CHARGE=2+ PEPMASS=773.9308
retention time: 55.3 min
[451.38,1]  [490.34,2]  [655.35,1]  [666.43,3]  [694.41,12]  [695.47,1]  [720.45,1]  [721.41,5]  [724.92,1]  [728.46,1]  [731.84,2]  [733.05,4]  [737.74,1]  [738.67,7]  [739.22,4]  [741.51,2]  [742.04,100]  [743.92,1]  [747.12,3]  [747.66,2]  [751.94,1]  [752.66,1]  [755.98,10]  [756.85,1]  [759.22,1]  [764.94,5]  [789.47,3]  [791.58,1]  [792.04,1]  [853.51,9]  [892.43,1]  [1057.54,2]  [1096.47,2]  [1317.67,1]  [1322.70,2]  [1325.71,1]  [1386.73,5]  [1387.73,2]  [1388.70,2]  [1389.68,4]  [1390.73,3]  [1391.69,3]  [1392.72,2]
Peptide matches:
  [TMTpro]-GGAGFPTGM[Oxidation]K[TMTpro], probability 99%
Modified residues: a TMTpro tag on the N-terminus, oxidation on M9 and a TMTpro tag on K10; Monoisotopic mass: 1545.8470 Da; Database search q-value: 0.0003; Order not fixed by the main ion series: G1-F5, P6-T7, G8-K10
Fragment annotation: y3 655.35 | y5 853.51 | b5 694.41 | a5 666.43 | p-H2O²⁺ 764.94 | b5+i 695.47

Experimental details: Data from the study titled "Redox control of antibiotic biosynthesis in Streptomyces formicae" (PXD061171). The origin of the sample is Streptomyces formicae. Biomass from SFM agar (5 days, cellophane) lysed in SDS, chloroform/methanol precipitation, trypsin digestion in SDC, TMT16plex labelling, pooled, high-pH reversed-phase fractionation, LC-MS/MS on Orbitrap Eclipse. Conditions of this sample: material: whole-cell biomass; medium: SFM agar; time: 5 days growth. Proteins were proteolysed with trypsin. Run on Orbitrap Eclipse, fragmented with CID. Fragment tolerance: 0.5 m/z.